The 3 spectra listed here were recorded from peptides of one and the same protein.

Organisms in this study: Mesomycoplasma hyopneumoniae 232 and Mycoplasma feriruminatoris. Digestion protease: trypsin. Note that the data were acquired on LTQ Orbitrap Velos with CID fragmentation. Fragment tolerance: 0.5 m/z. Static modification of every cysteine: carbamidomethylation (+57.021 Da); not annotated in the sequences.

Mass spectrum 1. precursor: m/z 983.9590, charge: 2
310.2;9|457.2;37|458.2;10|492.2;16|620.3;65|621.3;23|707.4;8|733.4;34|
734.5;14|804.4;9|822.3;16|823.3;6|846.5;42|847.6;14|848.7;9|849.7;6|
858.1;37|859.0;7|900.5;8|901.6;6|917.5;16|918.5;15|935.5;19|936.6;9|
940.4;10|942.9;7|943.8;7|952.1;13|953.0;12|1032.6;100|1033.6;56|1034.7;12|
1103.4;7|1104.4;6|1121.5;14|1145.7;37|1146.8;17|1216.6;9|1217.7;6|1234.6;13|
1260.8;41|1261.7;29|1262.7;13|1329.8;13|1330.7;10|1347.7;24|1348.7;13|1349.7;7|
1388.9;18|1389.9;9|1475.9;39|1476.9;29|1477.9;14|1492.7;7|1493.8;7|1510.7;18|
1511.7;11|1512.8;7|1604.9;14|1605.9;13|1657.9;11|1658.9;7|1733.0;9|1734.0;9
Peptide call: SM[Oxidation]QESQDLGELLYFYK, probability 99%
Fragment ions: 1032.6 y8, 620.3 y4, 1033.6 y8 M+1, 846.5 y6, 1260.8 y10, 1475.9 y12, 858.1 y14-H2O++, 1145.7 y9, 457.2 y3, 733.4 y5, 1261.7 y10 M+1, 1476.9 y12 M+1, 1347.7 b12, 621.3 y4 M+1, 935.5 b8, 1388.9 y11, 1510.7 b13, 1146.8 y9 M+1, 492.2 b4, 917.5 b8-H2O, 822.3 b7, 1121.5 b10, 734.5 y5 M+1, 847.6 y6 M+1, 1604.9 y13, 1605.9 y13 M+1, 1234.6 b11, 1348.7 b12 M+1, 1657.9 b14, 1511.7 b13 M+1, 458.2 y3 M+1, 940.4 y15++, 1734.0 y14 M+1, 1733.0 y14, 310.2 y2, 1216.6 b11-H2O, 804.4 b7-H2O, 1389.9 y11 M+1, 936.6 b8 M+1, 707.4 b6, 1493.8 b13-NH3, 1492.7 b13-H2O, 1658.9 b14 M+1, 1103.4 b10-H2O, 823.3 b7 M+1

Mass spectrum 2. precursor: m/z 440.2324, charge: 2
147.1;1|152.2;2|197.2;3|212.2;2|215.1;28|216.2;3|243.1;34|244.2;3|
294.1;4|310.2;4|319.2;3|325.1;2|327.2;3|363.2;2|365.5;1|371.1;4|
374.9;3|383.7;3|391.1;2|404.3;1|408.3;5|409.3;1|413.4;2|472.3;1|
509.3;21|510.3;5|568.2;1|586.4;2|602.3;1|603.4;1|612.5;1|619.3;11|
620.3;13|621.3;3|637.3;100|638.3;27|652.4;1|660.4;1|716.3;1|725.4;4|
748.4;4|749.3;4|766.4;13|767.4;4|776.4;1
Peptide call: LEQTNFK, probability 99%
Fragment ions: 637.3 y5, 243.1 b2, 215.1 a2, 638.3 y5 M+1, 509.3 y4, 766.4 y6, 620.3 y5-NH3, 619.3 y5-H2O, 510.3 y4 M+1, 408.3 y3, 294.1 y2, 767.4 y6 M+1, 371.1 b3, 749.3 y6-NH3, 748.4 y6-H2O, 383.7 y6++, 319.2 y5++, 621.3 y5-NH3 M+1, 472.3 b4, 409.3 y3 M+1, 147.1 y1

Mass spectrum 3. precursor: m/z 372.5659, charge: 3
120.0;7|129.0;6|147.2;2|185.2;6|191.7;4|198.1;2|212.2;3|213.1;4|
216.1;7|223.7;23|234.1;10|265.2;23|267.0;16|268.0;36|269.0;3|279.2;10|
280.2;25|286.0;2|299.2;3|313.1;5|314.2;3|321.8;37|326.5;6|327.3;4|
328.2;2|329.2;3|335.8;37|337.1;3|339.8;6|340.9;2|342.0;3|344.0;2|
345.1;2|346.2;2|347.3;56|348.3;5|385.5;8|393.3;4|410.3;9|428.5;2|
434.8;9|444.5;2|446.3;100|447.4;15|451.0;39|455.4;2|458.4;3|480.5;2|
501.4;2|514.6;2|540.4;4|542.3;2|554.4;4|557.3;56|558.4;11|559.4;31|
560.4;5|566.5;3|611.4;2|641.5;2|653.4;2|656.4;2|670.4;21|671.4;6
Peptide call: SKPPFIVISK, probability 99%
Fragment ions: 446.3 y4, 557.3 b5, 347.3 y3, 451.0 y8++, 335.8 b6++, 559.4 y5, 280.2 y5++, 223.7 y4++, 670.4 b6, 447.4 y4 M+1, 558.4 b5 M+1, 234.1 y2, 279.2 b5++, 410.3 b4, 385.5 b7++, 120.0 F immonium, 671.4 b6 M+1, 560.4 y5 M+1, 329.2 y3-H2O, 147.2 y1

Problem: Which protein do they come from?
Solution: Uncharacterized protein (mhp313, Q600Z0, Mesomycoplasma hyopneumoniae).

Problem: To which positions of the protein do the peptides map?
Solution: SKPPFIVISK (139-148), LEQTNFK (290-296), SMQESQDLGELLYFYK (320-335).

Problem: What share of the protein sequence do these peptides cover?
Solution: Coverage 9% (33/360 residues).